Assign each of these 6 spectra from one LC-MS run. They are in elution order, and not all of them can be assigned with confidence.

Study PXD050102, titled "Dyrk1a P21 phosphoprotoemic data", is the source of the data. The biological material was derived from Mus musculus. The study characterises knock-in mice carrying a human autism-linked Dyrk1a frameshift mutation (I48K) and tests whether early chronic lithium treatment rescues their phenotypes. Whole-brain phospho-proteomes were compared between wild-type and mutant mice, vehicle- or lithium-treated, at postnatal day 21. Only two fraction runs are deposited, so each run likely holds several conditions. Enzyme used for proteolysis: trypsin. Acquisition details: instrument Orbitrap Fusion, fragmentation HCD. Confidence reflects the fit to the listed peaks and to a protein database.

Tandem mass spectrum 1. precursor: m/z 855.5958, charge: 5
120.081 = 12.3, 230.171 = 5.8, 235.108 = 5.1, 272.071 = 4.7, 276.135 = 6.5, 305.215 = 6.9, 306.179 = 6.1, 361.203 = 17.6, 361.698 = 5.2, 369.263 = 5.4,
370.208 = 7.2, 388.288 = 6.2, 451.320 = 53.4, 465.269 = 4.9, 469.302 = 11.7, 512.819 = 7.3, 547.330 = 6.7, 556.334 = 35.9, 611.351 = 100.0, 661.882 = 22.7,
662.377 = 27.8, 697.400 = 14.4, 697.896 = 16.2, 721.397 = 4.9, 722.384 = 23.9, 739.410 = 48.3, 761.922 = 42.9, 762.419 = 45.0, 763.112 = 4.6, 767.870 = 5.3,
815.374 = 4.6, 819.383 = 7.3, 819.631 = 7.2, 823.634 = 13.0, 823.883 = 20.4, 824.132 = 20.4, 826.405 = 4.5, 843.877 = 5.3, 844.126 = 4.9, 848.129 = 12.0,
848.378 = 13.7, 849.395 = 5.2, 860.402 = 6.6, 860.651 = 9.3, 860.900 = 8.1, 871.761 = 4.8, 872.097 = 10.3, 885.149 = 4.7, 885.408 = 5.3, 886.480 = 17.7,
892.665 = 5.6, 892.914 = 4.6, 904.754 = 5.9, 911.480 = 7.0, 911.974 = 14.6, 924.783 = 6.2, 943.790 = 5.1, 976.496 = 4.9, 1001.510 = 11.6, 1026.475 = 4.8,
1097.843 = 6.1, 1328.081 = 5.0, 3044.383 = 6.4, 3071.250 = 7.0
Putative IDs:
- (+304.21)-K(+304.21)AESSPNAEPSDEGNSREHS(+79.97)AGSC(+57.02)TNFQC(+57.02)K(+304.21)	unlikely, 35%
- (+304.21)-K(+304.21)AESSPNAEPSDEGNS(+79.97)REHSAGSC(+57.02)TNFQC(+57.02)K(+304.21)	unlikely, 25%
- (+304.21)-K(+304.21)AESSPNAEPSDEGNSREHSAGS(+79.97)C(+57.02)TNFQC(+57.02)K(+304.21)	unlikely, 15%
- (+304.21)-K(+304.21)AESSPNAEPSDEGNSREHSAGSC(+57.02)T(+79.97)NFQC(+57.02)K(+304.21)	unlikely, 10%
Positional isomers that this scan does not fully resolve.
Observed mass: 4272.943 Da
Fragment assignments, assuming the first: 120.081 [imm F]; 276.135 [int. FQ]; 305.215 [intact tag]; 306.179 [y2²⁺]; 361.698 [y3-NH3²⁺]; 369.263 [b1²⁺]; 370.208 [y3²⁺]; 451.320 [y1]; 469.302 [b3²⁺]; 512.819 [b4²⁺]; 547.330 [b5-H2O²⁺]; 556.334 [b5²⁺]; 611.351 [y2]; 661.882 [b7²⁺]; 697.400 [b8²⁺]; 697.896 [b8²⁺ iso1]; 721.397 [y3-H2O]; 722.384 [y3-NH3]; 739.410 [y3]; 761.922 [b9²⁺]; 762.419 [b9²⁺ iso1]; 886.480 [y4]; 911.480 [b12²⁺]; 911.974 [b12²⁺ iso1]

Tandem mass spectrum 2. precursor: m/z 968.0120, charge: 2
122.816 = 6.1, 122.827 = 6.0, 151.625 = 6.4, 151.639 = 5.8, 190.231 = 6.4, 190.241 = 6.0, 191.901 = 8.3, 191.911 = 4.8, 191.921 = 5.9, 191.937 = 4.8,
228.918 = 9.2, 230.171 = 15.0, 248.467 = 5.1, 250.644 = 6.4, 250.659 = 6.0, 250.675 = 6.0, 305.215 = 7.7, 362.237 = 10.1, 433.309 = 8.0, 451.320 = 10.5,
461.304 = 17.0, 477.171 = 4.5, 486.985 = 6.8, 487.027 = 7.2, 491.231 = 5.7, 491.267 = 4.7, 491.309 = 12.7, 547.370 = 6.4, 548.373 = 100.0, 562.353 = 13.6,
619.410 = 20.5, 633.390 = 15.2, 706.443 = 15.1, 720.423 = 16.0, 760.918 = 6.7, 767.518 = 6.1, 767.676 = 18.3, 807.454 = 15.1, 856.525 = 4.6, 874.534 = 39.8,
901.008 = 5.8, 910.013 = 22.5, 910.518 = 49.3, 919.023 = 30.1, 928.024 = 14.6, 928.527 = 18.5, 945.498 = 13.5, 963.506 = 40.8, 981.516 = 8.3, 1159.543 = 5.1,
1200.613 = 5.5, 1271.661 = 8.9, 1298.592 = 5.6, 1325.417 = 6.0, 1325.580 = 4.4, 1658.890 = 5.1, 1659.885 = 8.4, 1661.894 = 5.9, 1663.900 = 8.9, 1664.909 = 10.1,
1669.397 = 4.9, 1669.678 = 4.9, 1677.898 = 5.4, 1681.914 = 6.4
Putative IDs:
- (+304.21)-GVTASSSS(+79.97)PASAPK(+304.21)	probable, 85%
- (+304.21)-GVTASSS(+79.97)SPASAPK(+304.21)	unlikely, 10%
Positional isomers that this scan does not fully resolve.
Mods: a TMTpro tag on the N-terminus, phosphorylation on S8 and a TMTpro tag on K14
Theoretical neutral mass: 1934.0007 Da
Explained intensity: 47%
Cleavages seen: 11 of 13
Observed mass: 1934.009 Da
Fragment assignments, assuming the first: 305.215 [intact tag]; 362.237 [b1]; 433.309 [a2]; 451.320 [y1]; 461.304 [b2]; 548.373 [y2]; 562.353 [b3]; 619.410 [y3]; 633.390 [b4]; 706.443 [y4]; 720.423 [b5]; 807.454 [b6]; 856.525 [y6-H2O]; 874.534 [y6]; 919.023 [prec-H3PO4²⁺]; 963.506 [b8-H3PO4]; 1298.592 [b11-H2O]

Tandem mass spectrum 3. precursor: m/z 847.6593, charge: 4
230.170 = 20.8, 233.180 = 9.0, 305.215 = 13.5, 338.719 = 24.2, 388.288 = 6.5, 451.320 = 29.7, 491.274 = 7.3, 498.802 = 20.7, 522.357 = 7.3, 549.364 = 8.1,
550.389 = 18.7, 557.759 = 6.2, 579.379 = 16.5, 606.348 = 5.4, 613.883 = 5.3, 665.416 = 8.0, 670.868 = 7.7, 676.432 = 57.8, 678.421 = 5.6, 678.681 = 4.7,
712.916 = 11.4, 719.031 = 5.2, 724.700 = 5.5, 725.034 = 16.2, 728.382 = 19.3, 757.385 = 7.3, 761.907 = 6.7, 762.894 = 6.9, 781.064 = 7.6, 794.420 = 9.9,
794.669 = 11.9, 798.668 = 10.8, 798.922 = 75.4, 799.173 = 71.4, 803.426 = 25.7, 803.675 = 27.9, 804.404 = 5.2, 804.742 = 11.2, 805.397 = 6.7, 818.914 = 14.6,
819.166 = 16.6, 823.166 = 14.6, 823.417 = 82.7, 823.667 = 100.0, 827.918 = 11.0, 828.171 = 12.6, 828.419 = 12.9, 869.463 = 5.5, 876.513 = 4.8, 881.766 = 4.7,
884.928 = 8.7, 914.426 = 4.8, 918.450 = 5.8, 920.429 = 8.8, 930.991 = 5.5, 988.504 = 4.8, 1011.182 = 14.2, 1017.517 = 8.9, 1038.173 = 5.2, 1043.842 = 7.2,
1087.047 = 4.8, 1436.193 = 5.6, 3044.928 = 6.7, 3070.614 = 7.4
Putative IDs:
- (+304.21)-SGK(+304.21)NSQEDS(+79.97)EDS(+79.97)EEK(+304.21)DVK(+304.21)	likely, 80%
- (+304.21)-SGK(+304.21)NS(+79.97)QEDSEDS(+79.97)EEK(+304.21)DVK(+304.21)	unlikely, 5%
Positional isomers that this scan does not fully resolve.
Observed mass: 3386.608 Da
Fragment assignments, assuming the first: 305.215 [intact tag]; 451.320 [y1]; 549.364 [y4²⁺]; 550.389 [y2]; 613.883 [y5²⁺]; 665.416 [y3]; 712.916 [y7-H3PO4²⁺]; 761.907 [y7²⁺]; 823.166 [prec-H3PO4⁴⁺]; 918.450 [y10-H3PO4²⁺]

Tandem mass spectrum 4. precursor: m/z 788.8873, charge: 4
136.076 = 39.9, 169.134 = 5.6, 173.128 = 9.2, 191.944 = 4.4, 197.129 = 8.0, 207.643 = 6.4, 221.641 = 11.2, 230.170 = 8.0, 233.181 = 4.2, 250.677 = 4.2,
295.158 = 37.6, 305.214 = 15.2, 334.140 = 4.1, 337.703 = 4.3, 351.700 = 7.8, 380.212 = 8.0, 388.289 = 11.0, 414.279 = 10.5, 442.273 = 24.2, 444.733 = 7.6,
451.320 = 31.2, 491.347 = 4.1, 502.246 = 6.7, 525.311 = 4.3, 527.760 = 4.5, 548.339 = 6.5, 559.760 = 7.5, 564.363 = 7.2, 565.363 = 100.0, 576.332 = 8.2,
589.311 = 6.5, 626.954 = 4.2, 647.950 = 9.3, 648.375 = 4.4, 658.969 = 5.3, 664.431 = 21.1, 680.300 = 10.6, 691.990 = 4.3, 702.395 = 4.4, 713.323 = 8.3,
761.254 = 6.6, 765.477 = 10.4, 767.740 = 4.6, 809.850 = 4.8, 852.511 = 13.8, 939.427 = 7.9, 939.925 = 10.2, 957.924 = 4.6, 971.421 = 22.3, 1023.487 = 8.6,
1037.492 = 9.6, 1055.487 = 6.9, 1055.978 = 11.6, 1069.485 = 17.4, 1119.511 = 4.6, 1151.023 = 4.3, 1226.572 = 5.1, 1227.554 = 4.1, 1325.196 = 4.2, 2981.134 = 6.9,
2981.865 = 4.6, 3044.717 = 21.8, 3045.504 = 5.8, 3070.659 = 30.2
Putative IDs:
- (+304.21)-HM(+15.99)LGEDDY(+79.97)TRPPEPVYSTVNK(+304.21)	probable, 90%
- (+304.21)-HM(+15.99)LGEDDYT(+79.97)RPPEPVYSTVNK(+304.21)	unlikely, 10%
Positional isomers that this scan does not fully resolve.
Mods: a TMTpro tag on the N-terminus, oxidation on M2, phosphorylation on Y8 and a TMTpro tag on K21
Theoretical neutral mass: 3151.5183 Da
Explained intensity: 64%
Cleavages seen: 16 of 20
Observed mass: 3151.520 Da
Fragment assignments, assuming the first: 136.076 [imm Y]; 169.134 [int. PV-CO]; 197.129 [int. PV]; 221.641 [b1²⁺]; 295.158 [b2²⁺]; 305.214 [intact tag]; 351.700 [b3²⁺]; 380.212 [b4²⁺]; 414.279 [a1]; 442.273 [b1]; 444.733 [b5²⁺]; 451.320 [y1]; 502.246 [b6²⁺]; 525.311 [b2-CH4SO]; 548.339 [y2-NH3]; 559.760 [b7²⁺]; 565.363 [y2]; 589.311 [b2]; 647.950 [b13³⁺]; 664.431 [y3]; 680.300 [b14³⁺]; 702.395 [b3]; 713.323 [b15³⁺]; 765.477 [y4]; 809.850 [b10²⁺]; 852.511 [y5]; 971.421 [b13²⁺]; 1069.485 [b15²⁺]; 1151.023 [b16²⁺]

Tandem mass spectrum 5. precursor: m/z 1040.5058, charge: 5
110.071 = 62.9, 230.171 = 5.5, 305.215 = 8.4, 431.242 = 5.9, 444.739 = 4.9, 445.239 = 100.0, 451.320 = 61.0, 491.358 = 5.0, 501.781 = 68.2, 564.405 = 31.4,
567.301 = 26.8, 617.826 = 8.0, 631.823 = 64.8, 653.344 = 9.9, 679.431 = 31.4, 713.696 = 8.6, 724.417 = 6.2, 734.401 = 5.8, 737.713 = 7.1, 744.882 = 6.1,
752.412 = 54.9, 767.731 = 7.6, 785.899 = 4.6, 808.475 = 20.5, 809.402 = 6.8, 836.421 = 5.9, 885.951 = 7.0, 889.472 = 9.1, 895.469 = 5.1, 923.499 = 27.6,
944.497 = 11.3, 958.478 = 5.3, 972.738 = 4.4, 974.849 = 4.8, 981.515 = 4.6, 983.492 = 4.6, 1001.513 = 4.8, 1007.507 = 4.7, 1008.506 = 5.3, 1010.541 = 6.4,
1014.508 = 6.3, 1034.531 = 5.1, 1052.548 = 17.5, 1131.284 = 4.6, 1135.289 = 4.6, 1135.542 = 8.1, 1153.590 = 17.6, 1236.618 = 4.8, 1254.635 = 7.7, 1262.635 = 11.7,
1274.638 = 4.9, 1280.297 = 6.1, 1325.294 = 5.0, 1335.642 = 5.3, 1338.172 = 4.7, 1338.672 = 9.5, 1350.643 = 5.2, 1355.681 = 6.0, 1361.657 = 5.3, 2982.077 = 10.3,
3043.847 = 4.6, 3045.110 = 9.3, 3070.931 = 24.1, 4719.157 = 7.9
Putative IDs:
- (+304.21)-SSSSVHLMEPQT(+79.97)TVVHNATDGIK(+304.21)GSTESC(+57.02)NTTTEDEDLK(+304.21)	likely, 70%
- (+304.21)-SSSSVHLMEPQTT(+79.97)VVHNATDGIK(+304.21)GSTESC(+57.02)NTTTEDEDLK(+304.21)	unlikely, 5%
Positional isomers that this scan does not fully resolve.
Observed mass: 5197.493 Da
Fragment assignments, assuming the first: 110.071 [imm H]; 305.215 [intact tag]; 445.239 [b6²⁺]; 451.320 [y1]; 501.781 [b7²⁺]; 564.405 [y2]; 567.301 [b8²⁺]; 631.823 [b9²⁺]; 653.344 [b4]; 679.431 [y3]; 724.417 [a5]; 734.401 [b5-H2O]; 752.412 [b5]; 785.899 [b12-H3PO4²⁺]; 808.475 [y4]; 836.421 [b13-H3PO4²⁺]; 885.951 [b14-H3PO4²⁺]; 889.472 [b6]; 923.499 [y5]; 1034.531 [y6-H2O]; 1052.548 [y6]; 1153.590 [y7]; 1236.618 [y8-H2O]; 1254.635 [y8]; 1262.635 [b9]; 1338.172 [y19-H2O²⁺]; 1338.672 [y9-NH3]; 1355.681 [y9]

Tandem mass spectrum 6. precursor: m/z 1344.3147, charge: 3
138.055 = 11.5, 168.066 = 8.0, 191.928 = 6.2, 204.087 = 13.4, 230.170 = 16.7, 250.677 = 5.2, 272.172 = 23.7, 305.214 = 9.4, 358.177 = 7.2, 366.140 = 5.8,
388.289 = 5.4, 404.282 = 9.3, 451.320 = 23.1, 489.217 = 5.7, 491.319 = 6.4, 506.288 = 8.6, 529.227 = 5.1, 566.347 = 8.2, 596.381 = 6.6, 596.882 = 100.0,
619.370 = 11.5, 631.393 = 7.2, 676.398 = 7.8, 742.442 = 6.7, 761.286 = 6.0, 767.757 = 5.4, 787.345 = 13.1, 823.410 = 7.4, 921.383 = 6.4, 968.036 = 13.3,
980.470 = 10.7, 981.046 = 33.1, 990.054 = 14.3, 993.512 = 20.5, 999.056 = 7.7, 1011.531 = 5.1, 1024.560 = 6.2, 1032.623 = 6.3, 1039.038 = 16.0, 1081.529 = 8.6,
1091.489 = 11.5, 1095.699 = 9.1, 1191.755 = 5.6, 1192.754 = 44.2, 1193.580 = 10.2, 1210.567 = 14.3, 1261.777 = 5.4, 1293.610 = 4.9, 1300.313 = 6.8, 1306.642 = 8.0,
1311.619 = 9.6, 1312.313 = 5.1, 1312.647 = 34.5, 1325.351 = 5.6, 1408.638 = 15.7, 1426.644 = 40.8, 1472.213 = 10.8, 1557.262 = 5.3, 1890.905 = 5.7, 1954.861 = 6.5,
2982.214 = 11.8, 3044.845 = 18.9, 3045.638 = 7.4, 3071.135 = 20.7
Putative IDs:
- (+304.21)-GGSLGC(+57.02)QTETDPDTQSPPYM(+15.99)GATS(+79.97)PPK(+304.21)DK(+304.21)	probable, 85%
- (+304.21)-GGSLGC(+57.02)QTETDP(+15.99)DTQSPPYMGATS(+79.97)PPK(+304.21)DK(+304.21)	unlikely, 5%
Positional isomers that this scan does not fully resolve.
Mods: a TMTpro tag on the N-terminus, carbamidomethylation on C6, oxidation on M20, phosphorylation on S24, a TMTpro tag on K27 and a TMTpro tag on K29
Theoretical neutral mass: 4029.9159 Da
Explained intensity: 32%
Cleavages seen: 7 of 28
Observed mass: 4029.922 Da
Fragment assignments, assuming the first: 305.214 [intact tag]; 358.177 [int. PPY]; 451.320 [y1]; 491.319 [y3-NH3²⁺]; 506.288 [b3]; 529.227 [int. PDTQS]; 566.347 [y2]; 596.882 [y5²⁺]; 619.370 [b4]; 631.393 [y6-H3PO4²⁺]; 676.398 [b5]; 742.442 [int. PPK(+304.21)D]; 1095.699 [y4]; 1192.754 [y5]; 1261.777 [y6-H3PO4]